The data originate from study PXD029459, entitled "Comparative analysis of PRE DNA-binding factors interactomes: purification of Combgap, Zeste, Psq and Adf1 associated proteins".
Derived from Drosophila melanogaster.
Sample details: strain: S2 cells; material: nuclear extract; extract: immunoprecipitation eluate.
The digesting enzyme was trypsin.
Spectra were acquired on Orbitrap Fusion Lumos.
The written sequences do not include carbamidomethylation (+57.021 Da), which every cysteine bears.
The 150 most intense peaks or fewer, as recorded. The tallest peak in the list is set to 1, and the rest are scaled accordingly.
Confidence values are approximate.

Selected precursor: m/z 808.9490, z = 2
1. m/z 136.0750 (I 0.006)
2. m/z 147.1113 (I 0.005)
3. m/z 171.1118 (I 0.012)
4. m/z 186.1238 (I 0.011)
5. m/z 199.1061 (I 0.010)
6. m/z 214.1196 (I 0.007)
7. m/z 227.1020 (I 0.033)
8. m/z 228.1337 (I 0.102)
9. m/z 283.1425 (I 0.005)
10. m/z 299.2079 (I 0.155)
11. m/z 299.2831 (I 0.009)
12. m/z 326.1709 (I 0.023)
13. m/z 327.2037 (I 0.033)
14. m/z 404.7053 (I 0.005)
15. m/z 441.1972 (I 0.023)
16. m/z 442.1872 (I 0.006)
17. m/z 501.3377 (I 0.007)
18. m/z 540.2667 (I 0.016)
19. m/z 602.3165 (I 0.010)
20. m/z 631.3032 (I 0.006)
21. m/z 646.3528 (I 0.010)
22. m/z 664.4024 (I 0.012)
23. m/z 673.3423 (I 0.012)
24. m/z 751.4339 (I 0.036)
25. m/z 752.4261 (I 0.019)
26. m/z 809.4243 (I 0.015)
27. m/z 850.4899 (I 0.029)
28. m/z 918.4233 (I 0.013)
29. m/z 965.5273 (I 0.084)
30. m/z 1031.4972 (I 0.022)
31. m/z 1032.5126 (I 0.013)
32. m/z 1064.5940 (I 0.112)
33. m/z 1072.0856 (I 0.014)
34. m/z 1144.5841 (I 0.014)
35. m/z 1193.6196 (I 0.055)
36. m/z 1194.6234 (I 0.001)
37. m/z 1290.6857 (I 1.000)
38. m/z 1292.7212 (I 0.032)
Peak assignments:
mz,ion
1290.69,y_11
299.21,a_4
1064.59,y_9
228.13,b_3
965.53,y_8
1193.62,y_10
751.43,y_6
327.20,b_4
227.10,int. PE
850.49,y_7
326.17,int. VPE
441.20,int. PEVD
540.27,int. PEVDV
664.40,y_5
171.11,b_2
199.11,int. PE-CO
501.34,y_4
214.12,int. GGV
136.08,immonium Y
147.11,y_1
1194.62,y_10 13C
Putative IDs:
* LGGVPEVDVSYQLLK - near certain
Modifications: none
Chemical formula: C74H121N17O23
Precursor error: +0.8 ppm
Residues whose order the peaks leave open: L1-G2, Q12-L14